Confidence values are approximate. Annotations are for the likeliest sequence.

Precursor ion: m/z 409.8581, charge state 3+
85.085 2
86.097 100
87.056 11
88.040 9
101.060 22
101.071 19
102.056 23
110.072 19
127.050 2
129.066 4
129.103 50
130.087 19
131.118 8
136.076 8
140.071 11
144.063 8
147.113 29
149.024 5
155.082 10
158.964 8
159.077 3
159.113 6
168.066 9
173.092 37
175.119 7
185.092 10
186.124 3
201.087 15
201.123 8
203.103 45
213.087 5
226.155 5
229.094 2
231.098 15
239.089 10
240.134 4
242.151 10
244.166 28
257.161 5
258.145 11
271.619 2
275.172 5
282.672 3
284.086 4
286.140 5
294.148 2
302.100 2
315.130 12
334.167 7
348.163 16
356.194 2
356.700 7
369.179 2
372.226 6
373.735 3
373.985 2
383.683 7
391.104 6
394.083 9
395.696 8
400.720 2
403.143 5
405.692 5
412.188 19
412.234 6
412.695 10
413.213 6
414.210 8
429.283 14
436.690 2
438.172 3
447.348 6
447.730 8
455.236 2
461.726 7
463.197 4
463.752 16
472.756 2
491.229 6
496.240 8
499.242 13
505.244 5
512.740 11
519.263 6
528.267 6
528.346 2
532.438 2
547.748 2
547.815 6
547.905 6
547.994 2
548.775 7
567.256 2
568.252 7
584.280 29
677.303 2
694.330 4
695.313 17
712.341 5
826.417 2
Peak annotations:
y1 +K	147.113
y2 +Q	275.172
y3 +H	412.234
y5 +GD	584.280
y6 +Q	712.341
y7^2+ +L	413.213
y9^2+ +GD	499.242
b2 +TE	231.098
b4 +GD	403.143
y1-18	129.103
y1-17	130.087
y2-18	257.161
y2-17	258.145
y5-17	567.256
y6-18	694.330
y6-17	695.313
y6-17^2+	348.163
y8-18^2+	461.726
b2-18	213.087
a2	203.103
internal EGD-18	284.086
internal GDL	286.140
internal EGD	302.100
internal QGDH	438.172
immonium L/I	86.097
immonium D	88.040
immonium Q	101.071
immonium E	102.056
immonium H	110.072
Top candidate: TEGDLQGDHQK
Assignment confidence: 99%
Mods: none
Molecular formula: C49H78N16O21
Precursor error: -0.2 ppm
Intensity explained: 48%
Cleavages seen: 7 of 10
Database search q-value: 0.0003
Species: Homo sapiens
Order not shown by the fragments: T1-E2, G3-D4, G7-D8

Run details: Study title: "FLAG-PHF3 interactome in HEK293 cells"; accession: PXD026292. Organism(s): Homo sapiens. Recorded for this sample: strain: HEK293T; material: cells (anti-FLAG immunoprecipitate); treatment: empty vector control; time: 48 h after transfection; extract: glycine eluate, trypsin digest. Peptides were produced with trypsin as the protease. MS instrument: Q Exactive | fragmentation: HCD.